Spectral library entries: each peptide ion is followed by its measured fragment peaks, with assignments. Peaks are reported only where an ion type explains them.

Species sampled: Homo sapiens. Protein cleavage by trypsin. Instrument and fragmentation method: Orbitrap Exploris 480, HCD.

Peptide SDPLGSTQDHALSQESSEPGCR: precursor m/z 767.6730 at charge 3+
175.071	23	a2
175.119	15	y1
183.149	75	internal-PL-28
203.066	16	b2
211.144	32	internal-PL
268.167	9	internal-PLG
300.118	21	b3
415.179	13	y4-17
432.202	69	y4
561.245	9	y5
648.277	16	y6
700.320	16	y20(3+)
700.813	12	y13(2+)
735.307	49	y7
864.353	38	y8
872.876	13	y16(2+)
916.398	14	y17(2+)
935.906	19	y18-18(2+)
944.908	100	y18(2+)
992.415	25	y9
1001.452	35	y19(2+)
1049.977	30	y20(2+)
1079.440	51	y10
1192.523	38	y11
1263.556	28	y12
1400.620	9	y13
Estimated confidence: 0.99